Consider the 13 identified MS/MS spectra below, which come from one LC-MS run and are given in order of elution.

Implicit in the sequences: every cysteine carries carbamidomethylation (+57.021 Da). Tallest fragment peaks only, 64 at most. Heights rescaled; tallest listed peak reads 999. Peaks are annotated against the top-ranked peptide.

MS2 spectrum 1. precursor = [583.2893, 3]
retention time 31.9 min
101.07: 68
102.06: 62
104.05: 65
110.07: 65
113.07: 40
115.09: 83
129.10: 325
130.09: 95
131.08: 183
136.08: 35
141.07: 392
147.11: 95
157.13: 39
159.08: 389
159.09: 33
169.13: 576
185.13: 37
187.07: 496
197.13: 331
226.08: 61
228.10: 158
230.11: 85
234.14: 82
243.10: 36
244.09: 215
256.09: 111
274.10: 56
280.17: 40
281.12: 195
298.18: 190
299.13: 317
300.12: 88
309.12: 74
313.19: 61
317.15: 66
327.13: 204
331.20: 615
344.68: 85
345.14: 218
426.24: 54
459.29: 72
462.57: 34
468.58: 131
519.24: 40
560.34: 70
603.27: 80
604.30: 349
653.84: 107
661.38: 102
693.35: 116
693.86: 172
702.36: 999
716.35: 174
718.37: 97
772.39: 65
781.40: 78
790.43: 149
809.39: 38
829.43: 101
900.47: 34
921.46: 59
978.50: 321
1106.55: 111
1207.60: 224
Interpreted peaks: {"147.11": "y1 +K", "234.14": "y2 +S", "331.20": "y3 +P", "459.29": "y4 +K", "560.34": "y5 +T", "661.38": "y6 +T", "790.43": "y7 +E", "921.46": "y8 +M", "978.50": "y9 +G", "1106.55": "y10 +Q", "1207.60": "y11 +T", "604.30": "y11^2", "653.84": "y12^2 +V", "702.36": "y13^2 +P", "781.40": "y15^2 +GT", "187.07": "b2 +AD", "244.09": "b3 +G", "345.14": "b4 +T", "129.10": "y1-H2O", "130.09": "y1-NH3", "313.19": "y3-H2O", "693.35": "y13-H2O^2", "693.86": "y13-NH3^2", "772.39": "y15-H2O^2", "226.08": "b3-H2O", "327.13": "b4-H2O", "159.08": "a2", "317.15": "a4", "169.13": "int(PV-CO)", "197.13": "int(PV)", "230.11": "int(TQ)", "256.09": "int(DGT-H2O)", "274.10": "int(DGT)", "280.17": "int(TPV-H2O)", "298.18": "int(TPV)", "101.07": "Q immonium", "102.06": "E immonium", "104.05": "M immonium"}
Assignment: ADGTPVTQGMETTKPSK (0.99)
PTMs: none; Chemical formula: C72H122N20O28S; Calculated mass: 1746.8458 Da

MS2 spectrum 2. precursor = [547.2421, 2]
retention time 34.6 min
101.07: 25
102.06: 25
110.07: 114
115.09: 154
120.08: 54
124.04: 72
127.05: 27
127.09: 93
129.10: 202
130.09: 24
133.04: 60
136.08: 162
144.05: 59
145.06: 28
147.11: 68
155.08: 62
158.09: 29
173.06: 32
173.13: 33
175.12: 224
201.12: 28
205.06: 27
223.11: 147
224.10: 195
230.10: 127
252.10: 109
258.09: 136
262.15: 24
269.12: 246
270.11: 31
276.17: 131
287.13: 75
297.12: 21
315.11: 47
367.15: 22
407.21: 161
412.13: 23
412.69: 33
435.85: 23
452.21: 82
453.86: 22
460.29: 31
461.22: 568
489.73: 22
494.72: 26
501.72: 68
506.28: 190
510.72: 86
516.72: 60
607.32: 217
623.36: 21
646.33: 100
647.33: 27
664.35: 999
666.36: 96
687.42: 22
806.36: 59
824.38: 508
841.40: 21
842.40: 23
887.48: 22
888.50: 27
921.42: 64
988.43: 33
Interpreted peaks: {"175.12": "y1 +R", "276.17": "y2 +T", "407.21": "y3 +M", "506.28": "y4 +V", "607.32": "y5 +T", "664.35": "y6 +G", "824.38": "y7 +C", "412.69": "y7^2", "921.42": "y8 +P", "461.22": "y8^2", "489.73": "y9^2 +G", "173.06": "b2 +DG", "270.11": "b3 +P", "158.09": "y1-NH3", "646.33": "y6-H2O", "806.36": "y7-H2O", "452.21": "y8-H2O^2", "252.10": "b3-H2O", "412.13": "b4-H2O", "145.06": "a2", "127.09": "int(GP-CO)", "155.08": "int(GP)", "173.13": "int(TV-CO)", "201.12": "int(TV)", "230.10": "int(PC-CO)", "258.09": "int(PC)", "315.11": "int(GPC)", "133.04": "C(cam) immonium"}
Assignment: DGPCGTVMTR (0.99)
PTMs: only the fixed ones; Chemical formula: C42H72N14O16S2; Calculated mass: 1092.4692 Da

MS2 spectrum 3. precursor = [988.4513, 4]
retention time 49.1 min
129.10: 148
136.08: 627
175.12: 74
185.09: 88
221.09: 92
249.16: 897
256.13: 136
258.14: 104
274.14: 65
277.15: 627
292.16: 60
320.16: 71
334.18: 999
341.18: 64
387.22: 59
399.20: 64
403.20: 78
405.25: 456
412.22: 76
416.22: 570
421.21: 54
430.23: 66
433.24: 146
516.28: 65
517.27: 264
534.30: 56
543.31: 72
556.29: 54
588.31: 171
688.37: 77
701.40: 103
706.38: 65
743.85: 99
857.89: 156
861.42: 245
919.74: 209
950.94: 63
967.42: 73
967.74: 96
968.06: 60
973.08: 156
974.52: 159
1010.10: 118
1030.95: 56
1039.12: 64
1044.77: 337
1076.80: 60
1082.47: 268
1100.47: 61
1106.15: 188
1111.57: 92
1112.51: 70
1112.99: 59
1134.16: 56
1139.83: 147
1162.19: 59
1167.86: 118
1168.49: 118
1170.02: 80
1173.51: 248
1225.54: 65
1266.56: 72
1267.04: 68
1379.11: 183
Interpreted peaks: {"175.12": "y1 +R", "416.22": "y4 +PGS", "517.27": "y5 +T", "588.31": "y6 +A", "701.40": "y7 +L", "861.42": "y8 +C", "974.52": "y9 +L", "1111.57": "y10 +H", "556.29": "y10^2", "743.85": "y14^2", "857.89": "y16^2 +NN", "950.94": "y18^2 +SV", "1030.95": "y19^2 +C", "1266.56": "y23^2", "1379.11": "y25^2 +PQ", "919.74": "y25^3", "973.08": "y26^3 +C", "1044.77": "y28^3 +SQ", "1082.47": "y29^3 +L", "1106.15": "y30^3 +A", "1139.83": "y31^3 +T", "1173.51": "y32^3 +T", "1225.54": "y34^3 +GV", "277.15": "b2 +LY", "334.18": "b3 +G", "433.24": "b4 +V", "534.30": "b5 +T", "706.38": "b7 +TA", "399.20": "y4-NH3", "516.28": "b5-H2O", "688.37": "b7-H2O", "249.16": "a2", "405.25": "a4", "221.09": "int(YG)", "256.13": "int(TPG)", "258.14": "int(GVT)", "274.14": "int(TTA)", "320.16": "int(YGV)", "387.22": "int(TTAL)", "421.21": "int(YGVT)", "136.08": "Y immonium"}
Assignment: LYGVTTALSQCPQGHNYCSVNNGGCTHLCLATPGSR (0.99)
PTMs: only the fixed ones; Chemical formula: C163H256N52O55S4; Calculated mass: 3949.7716 Da

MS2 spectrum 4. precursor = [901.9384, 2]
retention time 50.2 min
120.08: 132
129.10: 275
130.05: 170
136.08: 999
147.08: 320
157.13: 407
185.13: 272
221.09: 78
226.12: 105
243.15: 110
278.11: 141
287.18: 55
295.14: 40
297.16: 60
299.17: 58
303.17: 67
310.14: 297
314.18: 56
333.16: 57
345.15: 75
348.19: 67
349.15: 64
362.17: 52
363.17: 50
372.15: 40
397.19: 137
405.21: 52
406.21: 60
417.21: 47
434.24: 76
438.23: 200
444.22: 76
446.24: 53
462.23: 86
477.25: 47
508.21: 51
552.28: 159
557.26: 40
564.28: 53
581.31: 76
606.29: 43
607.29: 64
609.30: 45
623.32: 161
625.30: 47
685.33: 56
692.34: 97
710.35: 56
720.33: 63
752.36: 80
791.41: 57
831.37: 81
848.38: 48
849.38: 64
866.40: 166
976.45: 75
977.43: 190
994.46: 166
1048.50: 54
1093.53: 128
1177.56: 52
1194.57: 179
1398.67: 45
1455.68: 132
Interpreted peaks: {"1398.67": "y13", "405.21": "b3 +YLQ", "462.23": "b4 +G", "848.38": "b8", "977.43": "b9 +E", "129.10": "y1-H2O", "348.19": "y3-NH3", "444.22": "b4-H2O", "831.37": "b8-NH3", "434.24": "a4", "299.17": "int(LQG)", "349.15": "int(NSF)", "120.08": "F immonium", "136.08": "Y immonium"}
Assignment: YLQGNNASENSFLFAK (0.90)
PTMs: none; Chemical formula: C81H119N21O26; Calculated mass: 1801.8635 Da

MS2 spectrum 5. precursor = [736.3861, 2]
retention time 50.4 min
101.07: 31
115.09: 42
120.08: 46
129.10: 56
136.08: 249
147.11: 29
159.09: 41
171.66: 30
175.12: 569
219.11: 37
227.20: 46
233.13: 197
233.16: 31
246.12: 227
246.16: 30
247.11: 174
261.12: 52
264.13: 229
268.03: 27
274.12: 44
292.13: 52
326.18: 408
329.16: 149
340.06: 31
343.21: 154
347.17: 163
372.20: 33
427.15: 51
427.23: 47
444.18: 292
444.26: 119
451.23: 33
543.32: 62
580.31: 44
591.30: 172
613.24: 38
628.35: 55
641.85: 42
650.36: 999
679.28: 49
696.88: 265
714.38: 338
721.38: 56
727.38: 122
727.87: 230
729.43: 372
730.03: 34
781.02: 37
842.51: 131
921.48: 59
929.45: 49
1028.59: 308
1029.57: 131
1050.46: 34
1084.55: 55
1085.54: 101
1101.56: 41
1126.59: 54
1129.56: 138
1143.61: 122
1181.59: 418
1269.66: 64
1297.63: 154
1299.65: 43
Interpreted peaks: {"175.12": "y1 +R", "246.16": "y2 +A", "343.21": "y3 +P", "444.26": "y4 +T", "543.32": "y5 +V", "729.43": "y7 +SV", "842.51": "y8 +I", "1028.59": "y9 +W", "1143.61": "y10 +D", "650.36": "y11^2 +R", "329.16": "b3 +GDR", "444.18": "b4 +D", "929.45": "b8", "1129.56": "b10 +VT", "326.18": "y3-NH3", "427.23": "y4-NH3", "1126.59": "y10-NH3", "641.85": "y11-NH3^2", "427.15": "b4-NH3", "613.24": "b5-NH3", "727.38": "precursor-H2O^2", "727.87": "precursor-NH3^2", "159.09": "W immonium"}
Assignment: GDRDWISVVTPAR (0.99)
PTMs: none; Chemical formula: C64H102N20O20; Calculated mass: 1470.7579 Da

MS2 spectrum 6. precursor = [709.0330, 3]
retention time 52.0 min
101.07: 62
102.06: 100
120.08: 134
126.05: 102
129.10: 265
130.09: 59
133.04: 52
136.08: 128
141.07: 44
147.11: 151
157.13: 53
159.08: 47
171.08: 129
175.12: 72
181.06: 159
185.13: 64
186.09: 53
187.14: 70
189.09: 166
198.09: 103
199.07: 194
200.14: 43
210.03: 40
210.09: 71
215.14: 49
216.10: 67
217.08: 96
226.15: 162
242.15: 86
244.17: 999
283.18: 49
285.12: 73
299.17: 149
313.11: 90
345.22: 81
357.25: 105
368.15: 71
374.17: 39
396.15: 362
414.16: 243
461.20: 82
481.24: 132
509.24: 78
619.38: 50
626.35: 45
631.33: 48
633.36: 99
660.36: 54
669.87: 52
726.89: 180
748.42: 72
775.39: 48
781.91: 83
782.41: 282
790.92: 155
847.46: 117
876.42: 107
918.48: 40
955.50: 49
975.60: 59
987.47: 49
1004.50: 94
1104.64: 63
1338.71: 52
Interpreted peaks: {"147.11": "y1 +K", "244.17": "y2 +P", "357.25": "y3 +L", "619.38": "y5 +YV", "748.42": "y6 +E", "1104.64": "y9 +EVK", "626.35": "y10^2 +F", "669.87": "y11^2 +S", "726.89": "y12^2 +N", "790.92": "y13^2 +Q", "847.46": "y14^2 +L", "217.08": "b2 +ES", "129.10": "y1-H2O", "130.09": "y1-NH3", "226.15": "y2-H2O", "781.91": "y13-H2O^2", "782.41": "y13-NH3^2", "199.07": "b2-H2O", "313.11": "b4-H2O", "414.16": "b5-H2O", "102.06": "a1", "189.09": "a2", "141.07": "int(GT-H2O)", "159.08": "int(GT)", "187.14": "int(TL-CO)", "198.09": "int(GGT-H2O)", "215.14": "int(TL)", "216.10": "int(GGT)", "242.15": "int(LQ)", "101.07": "Q immonium", "120.08": "F immonium", "136.08": "Y immonium"}
Assignment: ESGGTLQNSFEVKEYVLPK (0.99)
PTMs: none; Chemical formula: C95H149N23O32; Calculated mass: 2124.0739 Da

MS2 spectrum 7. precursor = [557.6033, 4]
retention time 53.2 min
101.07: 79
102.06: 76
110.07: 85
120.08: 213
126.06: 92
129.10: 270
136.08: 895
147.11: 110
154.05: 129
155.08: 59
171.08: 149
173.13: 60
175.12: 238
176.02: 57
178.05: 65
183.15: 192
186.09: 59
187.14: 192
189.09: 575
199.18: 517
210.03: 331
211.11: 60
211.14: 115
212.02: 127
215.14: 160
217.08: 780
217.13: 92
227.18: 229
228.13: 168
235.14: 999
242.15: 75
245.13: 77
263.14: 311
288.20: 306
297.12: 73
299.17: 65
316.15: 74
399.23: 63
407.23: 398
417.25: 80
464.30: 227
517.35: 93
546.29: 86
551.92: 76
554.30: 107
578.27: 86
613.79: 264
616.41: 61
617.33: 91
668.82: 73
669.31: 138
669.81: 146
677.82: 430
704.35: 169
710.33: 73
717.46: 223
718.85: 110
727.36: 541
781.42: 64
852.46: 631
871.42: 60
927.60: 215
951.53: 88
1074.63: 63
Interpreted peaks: {"147.11": "y1 +K", "517.35": "y4 +ITR", "616.41": "y5 +V", "717.46": "y6 +T", "927.60": "y8 +PI", "464.30": "y8^2", "227.18": "b2 +LI", "129.10": "y1-H2O", "199.18": "a2"}
Assignment: LIINTPNKPVPLPITVITRK (0.90)
PTMs: none; Chemical formula: C104H183N27O26; Calculated mass: 2226.3828 Da

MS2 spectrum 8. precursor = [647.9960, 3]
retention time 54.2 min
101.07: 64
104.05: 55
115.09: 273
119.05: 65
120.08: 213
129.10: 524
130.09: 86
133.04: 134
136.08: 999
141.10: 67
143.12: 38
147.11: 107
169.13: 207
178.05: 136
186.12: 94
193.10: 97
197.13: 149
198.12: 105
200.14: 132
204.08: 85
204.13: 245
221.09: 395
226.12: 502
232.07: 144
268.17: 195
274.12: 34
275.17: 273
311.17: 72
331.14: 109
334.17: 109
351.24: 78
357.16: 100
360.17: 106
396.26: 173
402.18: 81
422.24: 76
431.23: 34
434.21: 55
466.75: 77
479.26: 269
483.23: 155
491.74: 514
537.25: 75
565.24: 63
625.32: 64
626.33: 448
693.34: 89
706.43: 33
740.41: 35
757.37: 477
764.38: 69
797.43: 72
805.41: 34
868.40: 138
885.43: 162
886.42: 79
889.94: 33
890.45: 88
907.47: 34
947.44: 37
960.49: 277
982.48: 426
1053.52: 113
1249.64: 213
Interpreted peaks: {"147.11": "y1 +K", "204.13": "y2 +G", "275.17": "y3 +A", "422.24": "y4 +F", "479.26": "y5 +G", "626.33": "y6 +F", "757.37": "y7 +M", "885.43": "y8 +Q", "982.48": "y9 +P", "491.74": "y9^2", "1053.52": "y10 +A", "1249.64": "y12 +PV", "625.32": "y12^2", "221.09": "b2 +YG", "334.17": "b3 +L", "565.24": "b5 +CA", "693.34": "b6 +K", "960.49": "b9 +PVA", "129.10": "y1-H2O", "130.09": "y1-NH3", "186.12": "y2-H2O", "868.40": "y8-NH3", "483.23": "y9-NH3^2", "193.10": "a2", "537.25": "a5", "169.13": "int(PV-CO)", "197.13": "int(PV)", "198.12": "int(PQ-CO)", "200.14": "int(AK)", "204.08": "int(CA-CO)", "226.12": "int(PQ)", "232.07": "int(CA)", "268.17": "int(PVA)", "274.12": "int(LC)", "331.14": "int(GLC)", "357.16": "int(PQM)", "360.17": "int(CAK)", "396.26": "int(AKPV)", "402.18": "int(GLCA)", "101.07": "Q immonium", "104.05": "M immonium", "120.08": "F immonium", "133.04": "C(cam) immonium", "136.08": "Y immonium"}
Assignment: YGLCAKPVAPQMFGFAGK (0.99)
PTMs: only the fixed ones; Chemical formula: C90H136N22O22S2; Calculated mass: 1940.9641 Da

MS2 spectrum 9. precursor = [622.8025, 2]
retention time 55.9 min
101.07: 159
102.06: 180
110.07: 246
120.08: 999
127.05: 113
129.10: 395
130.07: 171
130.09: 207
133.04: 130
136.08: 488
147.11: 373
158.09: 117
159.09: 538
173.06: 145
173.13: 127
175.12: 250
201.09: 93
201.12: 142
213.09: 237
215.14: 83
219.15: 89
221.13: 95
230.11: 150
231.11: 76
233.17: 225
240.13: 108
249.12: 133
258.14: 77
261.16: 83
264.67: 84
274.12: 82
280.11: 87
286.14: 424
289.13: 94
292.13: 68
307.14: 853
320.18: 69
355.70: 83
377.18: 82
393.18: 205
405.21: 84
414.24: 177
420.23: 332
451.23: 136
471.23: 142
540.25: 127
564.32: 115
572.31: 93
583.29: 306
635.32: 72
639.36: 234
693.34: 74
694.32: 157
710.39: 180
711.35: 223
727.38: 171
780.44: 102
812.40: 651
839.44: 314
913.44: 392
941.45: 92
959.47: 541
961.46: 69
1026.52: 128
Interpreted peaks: {"147.11": "y1 +K", "307.14": "y2 +C", "420.23": "y3 +I", "583.29": "y4 +Y", "711.35": "y5 +Q", "812.40": "y6 +T", "959.47": "y7 +F", "173.06": "b2 +GD", "286.14": "b3 +I", "129.10": "y1-H2O", "130.09": "y1-NH3", "289.13": "y2-H2O", "694.32": "y5-NH3", "941.45": "y7-H2O", "471.23": "y7-H2O^2", "258.14": "a3", "221.13": "int(FT-CO)", "230.11": "int(TQ)", "231.11": "int(FT-H2O)", "233.17": "int(IF-CO)", "249.12": "int(FT)", "261.16": "int(IF)", "274.12": "int(IC)", "292.13": "int(QY)", "377.18": "int(FTQ)", "393.18": "int(TQY)", "405.21": "int(QYI)", "540.25": "int(FTQY)", "101.07": "Q immonium", "120.08": "F immonium", "133.04": "C(cam) immonium", "136.08": "Y immonium"}
Assignment: GDIFTQYICK (0.99)
PTMs: only the fixed ones; Chemical formula: C56H85N13O17S; Calculated mass: 1243.5907 Da
Likely interfering peptide: RLSGPQAELGEYLFER, charge 3, m/z 622.32; its peaks: y1 175.12, b4 414.24, y3 451.23, y4 564.32, b6 639.36, b7 710.39, y5 727.38, b8 839.44, y7 913.44, y8 1026.52

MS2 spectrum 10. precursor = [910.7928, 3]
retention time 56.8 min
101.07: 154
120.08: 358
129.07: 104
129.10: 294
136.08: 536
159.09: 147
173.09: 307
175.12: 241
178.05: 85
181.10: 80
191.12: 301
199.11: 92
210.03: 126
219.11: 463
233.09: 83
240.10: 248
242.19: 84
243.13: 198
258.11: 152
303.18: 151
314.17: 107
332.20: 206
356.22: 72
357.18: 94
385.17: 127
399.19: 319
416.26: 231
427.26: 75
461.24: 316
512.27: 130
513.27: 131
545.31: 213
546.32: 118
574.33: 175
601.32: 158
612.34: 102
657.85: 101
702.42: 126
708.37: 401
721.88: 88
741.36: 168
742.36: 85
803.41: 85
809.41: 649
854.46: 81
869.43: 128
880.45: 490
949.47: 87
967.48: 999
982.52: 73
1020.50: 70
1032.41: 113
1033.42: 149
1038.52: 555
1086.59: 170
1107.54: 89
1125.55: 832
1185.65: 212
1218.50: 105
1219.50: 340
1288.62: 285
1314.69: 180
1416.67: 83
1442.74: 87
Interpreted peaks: {"175.12": "y1 +R", "303.18": "y2 +Q", "416.26": "y3 +L", "545.31": "y4 +E", "708.37": "y5 +Y", "809.41": "y6 +T", "880.45": "y7 +A", "967.48": "y8 +S", "1038.52": "y9 +A", "1125.55": "y10 +S", "1288.62": "y11 +Y", "1416.67": "y12 +Q", "219.11": "b2 +FA", "332.20": "b3 +L", "461.24": "b4 +E", "574.33": "b5 +L", "702.42": "b6 +K", "1086.59": "b10", "1185.65": "b11 +V", "1314.69": "b12 +E", "657.85": "b12^2", "721.88": "b13^2 +Q", "803.41": "b14^2 +Y", "949.47": "y8-H2O", "1020.50": "y9-H2O", "1107.54": "y10-H2O", "191.12": "a2", "173.09": "int(AT)", "181.10": "int(PT-H2O)", "199.11": "int(PT)", "240.10": "int(EQ-H2O)", "242.19": "int(LK)", "243.13": "int(LE)", "258.11": "int(EQ)", "314.17": "int(ALE)", "356.22": "int(LEL)", "357.18": "int(VEQ)", "385.17": "int(PTGE)", "427.26": "int(ALEL)", "101.07": "Q immonium", "120.08": "F immonium", "136.08": "Y immonium"}
Assignment: FALELKPTGEVEQYSASATYELQR (0.99)
PTMs: none; Chemical formula: C122H188N30O41; Calculated mass: 2729.3548 Da

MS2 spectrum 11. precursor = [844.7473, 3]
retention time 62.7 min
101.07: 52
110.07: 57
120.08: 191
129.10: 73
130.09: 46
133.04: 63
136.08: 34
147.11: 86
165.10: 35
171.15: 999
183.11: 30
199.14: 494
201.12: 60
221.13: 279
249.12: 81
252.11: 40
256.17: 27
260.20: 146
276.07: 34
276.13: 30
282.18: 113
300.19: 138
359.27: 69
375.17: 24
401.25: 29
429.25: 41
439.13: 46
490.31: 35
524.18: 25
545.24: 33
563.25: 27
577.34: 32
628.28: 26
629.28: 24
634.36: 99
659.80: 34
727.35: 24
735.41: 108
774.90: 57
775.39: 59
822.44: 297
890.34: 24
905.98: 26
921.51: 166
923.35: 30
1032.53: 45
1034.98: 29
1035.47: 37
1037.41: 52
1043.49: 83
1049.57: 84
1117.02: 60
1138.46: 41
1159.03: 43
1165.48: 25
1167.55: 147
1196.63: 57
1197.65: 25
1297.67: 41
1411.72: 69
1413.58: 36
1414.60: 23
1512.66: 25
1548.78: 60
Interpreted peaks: {"147.11": "y1 +K", "260.20": "y2 +L", "359.27": "y3 +V", "490.31": "y4 +M", "577.34": "y5 +S", "634.36": "y6 +G", "735.41": "y7 +T", "822.44": "y8 +S", "921.51": "y9 +V", "1049.57": "y10 +Q", "1196.63": "y11 +F", "1297.67": "y12 +T", "1411.72": "y13 +N", "1548.78": "y14 +H", "774.90": "y14^2", "1043.49": "y18^2", "1117.02": "y19^2 +F", "1167.55": "y20^2 +T", "199.14": "b2 +VV", "300.19": "b3 +T", "129.10": "y1-H2O", "130.09": "y1-NH3", "1032.53": "y10-NH3", "1034.98": "y18-NH3^2", "1159.03": "y20-NH3^2", "282.18": "b3-H2O", "429.25": "b4-H2O", "659.80": "b11-H2O^2", "171.15": "a2", "183.11": "int(VT-H2O)", "201.12": "int(VT)", "221.13": "int(TF-CO)", "249.12": "int(TF)", "252.11": "int(HN)", "276.07": "int(CD)", "276.13": "int(FQ)", "375.17": "int(GSMV)", "439.13": "int(CDY)", "524.18": "int(TFCD)", "101.07": "Q immonium", "110.07": "H immonium", "120.08": "F immonium", "133.04": "C(cam) immonium", "136.08": "Y immonium", "775.39": "y14^2 iso1"}
Assignment: VVTFCDYVHNTFQVSTGSMVLK (0.99)
PTMs: only the fixed ones; Chemical formula: C113H174N28O34S2; Calculated mass: 2531.2189 Da

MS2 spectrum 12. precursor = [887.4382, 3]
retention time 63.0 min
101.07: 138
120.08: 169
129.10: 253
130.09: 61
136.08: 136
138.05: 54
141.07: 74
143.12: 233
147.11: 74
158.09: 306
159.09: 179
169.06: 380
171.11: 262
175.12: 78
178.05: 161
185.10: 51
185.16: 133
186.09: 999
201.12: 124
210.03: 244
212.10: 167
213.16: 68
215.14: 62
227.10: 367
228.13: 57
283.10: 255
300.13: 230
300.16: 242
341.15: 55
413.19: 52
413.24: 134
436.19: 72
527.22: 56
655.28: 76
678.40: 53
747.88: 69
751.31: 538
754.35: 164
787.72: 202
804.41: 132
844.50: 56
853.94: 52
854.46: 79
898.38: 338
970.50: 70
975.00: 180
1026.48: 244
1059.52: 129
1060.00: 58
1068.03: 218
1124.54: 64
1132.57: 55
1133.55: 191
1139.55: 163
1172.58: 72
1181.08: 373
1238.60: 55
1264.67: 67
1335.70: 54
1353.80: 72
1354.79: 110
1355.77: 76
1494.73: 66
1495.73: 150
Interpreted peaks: {"147.11": "y1 +K", "436.19": "y3 +CE", "751.31": "y6 +PSM", "898.38": "y7 +F", "1026.48": "y8 +K", "1139.55": "y9 +I", "1494.73": "y12 +NLQ", "747.88": "y12^2", "804.41": "y13^2 +I", "853.94": "y14^2 +V", "975.00": "y16^2 +NQ", "1068.03": "y17^2 +W", "1132.57": "y18^2 +E", "1181.08": "y19^2 +P", "787.72": "y19^3", "186.09": "b2 +NA", "300.13": "b3 +N", "129.10": "y1-H2O", "130.09": "y1-NH3", "1059.52": "y17-NH3^2", "1172.58": "y19-NH3^2", "169.06": "b2-NH3", "283.10": "b3-NH3", "158.09": "a2", "185.16": "int(VI-CO)", "212.10": "int(NP)", "213.16": "int(VI)", "227.10": "int(PE)", "228.13": "int(QV)", "341.15": "int(NPE)", "527.22": "int(NPEW)", "655.28": "int(PEWNQ)", "754.35": "int(PEWNQV)", "101.07": "Q immonium", "120.08": "F immonium", "159.09": "W immonium"}
Assignment: NANPEWNQVINLQIKFPSMCEK (0.99)
PTMs: only the fixed ones; Chemical formula: C117H182N32O35S2; Calculated mass: 2659.2887 Da

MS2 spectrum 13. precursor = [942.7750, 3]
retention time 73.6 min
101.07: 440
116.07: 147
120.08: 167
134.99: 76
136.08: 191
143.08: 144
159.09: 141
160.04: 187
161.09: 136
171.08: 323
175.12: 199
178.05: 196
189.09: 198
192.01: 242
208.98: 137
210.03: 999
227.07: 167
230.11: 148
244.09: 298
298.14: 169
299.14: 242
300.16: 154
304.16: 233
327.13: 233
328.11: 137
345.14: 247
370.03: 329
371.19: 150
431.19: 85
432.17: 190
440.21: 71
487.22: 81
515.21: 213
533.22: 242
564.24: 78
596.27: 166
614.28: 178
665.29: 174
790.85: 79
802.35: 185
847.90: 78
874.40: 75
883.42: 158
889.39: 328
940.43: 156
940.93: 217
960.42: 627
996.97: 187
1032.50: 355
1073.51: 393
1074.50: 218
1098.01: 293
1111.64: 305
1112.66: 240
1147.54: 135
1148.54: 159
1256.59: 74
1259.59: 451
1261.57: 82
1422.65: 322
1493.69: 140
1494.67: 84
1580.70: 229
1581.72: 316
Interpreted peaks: {"175.12": "y1 +R", "304.16": "y2 +E", "564.24": "y4 +ME", "665.29": "y5 +T", "802.35": "y6 +H", "889.39": "y7 +S", "960.42": "y8 +A", "1073.51": "y9 +I", "1259.59": "y10 +W", "1422.65": "y11 +Y", "1493.69": "y12 +A", "1580.70": "y13 +S", "790.85": "y13^2", "940.43": "y16^2 +DAL", "996.97": "y17^2 +L", "1032.50": "y18^2 +A", "1098.01": "y19^2 +M", "1147.54": "y20^2 +V", "189.09": "b2 +ST", "432.17": "b4 +QD", "533.22": "b5 +T", "874.40": "y15-NH3^2", "171.08": "b2-H2O", "299.14": "b3-H2O", "515.21": "b5-H2O", "614.28": "b6-H2O", "161.09": "a2", "230.11": "int(TQ)", "244.09": "int(QD)", "300.16": "int(ALD)", "327.13": "int(TQD-H2O)", "345.14": "int(TQD)", "371.19": "int(ALDA)", "431.19": "int(MALD)", "101.07": "Q immonium", "136.08": "Y immonium", "159.09": "W immonium", "940.93": "y16^2 iso1", "1581.72": "y13 iso1"}
Assignment: STQDTVMALDALSAYWIASHTMEER (0.99)
PTMs: none; Chemical formula: C121H188N32O42S2; Calculated mass: 2825.3000 Da

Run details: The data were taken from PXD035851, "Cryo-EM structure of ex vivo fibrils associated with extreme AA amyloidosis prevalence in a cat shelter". The sample derives from Felis catus. Kidney amyloid fibrils extracted by collagenase digestion, Tris-EDTA homogenisation and water extraction; urea/DTT solubilised, alkylated, trypsin digested, C18 cleanup; nanoLC C18 70 min gradient, Q Exactive positive mode, top-10 HCD DDA. Protease for the digest: trypsin. Measured on Q Exactive (HCD).